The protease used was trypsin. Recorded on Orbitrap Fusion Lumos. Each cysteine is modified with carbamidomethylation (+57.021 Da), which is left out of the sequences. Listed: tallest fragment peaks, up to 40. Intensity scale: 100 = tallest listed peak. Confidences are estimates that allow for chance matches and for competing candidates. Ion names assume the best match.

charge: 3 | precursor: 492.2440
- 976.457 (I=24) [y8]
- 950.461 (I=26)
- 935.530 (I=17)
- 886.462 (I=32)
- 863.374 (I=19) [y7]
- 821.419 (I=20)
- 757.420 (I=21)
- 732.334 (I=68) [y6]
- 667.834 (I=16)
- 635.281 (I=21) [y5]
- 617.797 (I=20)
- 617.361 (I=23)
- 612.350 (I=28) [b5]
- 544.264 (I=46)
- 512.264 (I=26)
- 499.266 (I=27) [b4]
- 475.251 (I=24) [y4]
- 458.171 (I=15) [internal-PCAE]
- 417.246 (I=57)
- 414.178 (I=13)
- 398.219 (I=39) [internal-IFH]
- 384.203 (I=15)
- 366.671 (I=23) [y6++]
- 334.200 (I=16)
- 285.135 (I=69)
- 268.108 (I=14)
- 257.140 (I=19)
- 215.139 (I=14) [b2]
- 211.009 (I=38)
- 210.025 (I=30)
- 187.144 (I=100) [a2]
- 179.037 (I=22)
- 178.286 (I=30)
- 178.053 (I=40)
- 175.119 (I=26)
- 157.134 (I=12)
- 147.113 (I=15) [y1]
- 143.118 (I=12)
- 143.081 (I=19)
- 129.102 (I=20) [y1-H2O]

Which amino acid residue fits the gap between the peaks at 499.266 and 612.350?
Spacing 113.084 -> leucine or isoleucine (L/I), residue mass 113.084.

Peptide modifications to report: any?
No.

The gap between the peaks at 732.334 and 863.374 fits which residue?
The gap amounts to 131.040; the matching residue is methionine (M) at residue mass 131.040.

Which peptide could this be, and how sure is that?
  TIFHLMPCAEQK 0.99

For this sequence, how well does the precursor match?
With a calculated m/z of 492.2442, the error comes to -0.5 ppm.

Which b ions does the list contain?
b2, b4 and b5.

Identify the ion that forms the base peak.
m/z 187.144 is a2: the first 2 residues (TI), charge 1+, minus CO.